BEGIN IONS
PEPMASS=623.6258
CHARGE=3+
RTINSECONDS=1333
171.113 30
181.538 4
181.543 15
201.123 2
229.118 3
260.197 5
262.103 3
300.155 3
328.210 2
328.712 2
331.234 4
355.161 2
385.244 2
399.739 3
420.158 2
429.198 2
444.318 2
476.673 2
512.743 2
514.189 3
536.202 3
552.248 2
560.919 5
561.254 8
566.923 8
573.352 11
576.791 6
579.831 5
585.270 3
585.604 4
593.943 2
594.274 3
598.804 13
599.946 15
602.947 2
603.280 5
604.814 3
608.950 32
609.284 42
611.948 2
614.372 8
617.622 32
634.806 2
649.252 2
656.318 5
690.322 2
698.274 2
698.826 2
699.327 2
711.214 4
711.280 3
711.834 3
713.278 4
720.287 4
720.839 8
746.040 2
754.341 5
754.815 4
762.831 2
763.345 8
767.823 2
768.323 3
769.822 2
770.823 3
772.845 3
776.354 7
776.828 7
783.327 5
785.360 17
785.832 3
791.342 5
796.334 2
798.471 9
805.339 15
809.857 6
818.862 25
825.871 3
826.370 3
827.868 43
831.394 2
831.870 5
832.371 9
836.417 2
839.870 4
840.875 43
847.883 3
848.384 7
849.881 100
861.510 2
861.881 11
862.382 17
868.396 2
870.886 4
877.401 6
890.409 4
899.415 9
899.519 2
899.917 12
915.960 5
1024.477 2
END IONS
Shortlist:
#1 AVEEEDKMTPEQLAIK with a calcium ion in place of two protons (+37.947 Da); the site is not settled [90%]
Species: Homo sapiens | Neutral mass: 1867.856 Da
Explained peaks: 260.197 y(2) +IK, 331.234 y(3) +A, 444.318 y(4) +L, 798.471 y(7) +PEQ, 399.739 y(7)^2, 899.519 y(8) +T, 579.831 y(10)^2 +KM, 656.318 y(11)^2 +D(ca), 720.839 y(12)^2 +E, 785.360 y(13)^2 +E, 849.881 y(14)^2 +E, 566.923 y(14)^3, 899.415 y(15)^2 +V, 599.946 y(15)^3, 171.113 b(2) +AV, 300.155 b(3) +E, 429.198 b(4) +E, 711.214 b(6) +ED(ca), 420.158 b(7)^2 +K, 536.202 b(9)^2 +MT, 649.252 b(11)^2 +PE, 713.278 b(12)^2 +Q, 769.822 b(13)^2 +L, 805.339 b(14)^2 +A, 861.881 b(15)^2 +I, 711.834 y(12)-18^2, 776.354 y(13)-18^2, 840.875 y(14)-18^2, 890.409 y(15)-18^2, 476.673 b(8)-18^2, 796.334 b(14)-18^2, 617.622 p-18^3, 201.123 internal VE-28, 229.118 internal VE, 355.161 internal PEQ, 862.382 b(15)^2 M+1, 899.917 y(15)^2 M+1

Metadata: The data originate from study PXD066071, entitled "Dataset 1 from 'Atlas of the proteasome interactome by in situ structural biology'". The sample is from Homo sapiens. Cells crosslinked with SDA and UV, streptavidin pull-down, TEV elution, digestion; peptides fractionated by size exclusion (Superdex 30) then SCX; Orbitrap Eclipse, BoxCar acquisition, optional FAIMS. Sample conditions: treatment: in situ SDA crosslinking with UV; fraction: SEC fraction 7. Proteins were cut into peptides with trypsin. Source instrument: Orbitrap Eclipse.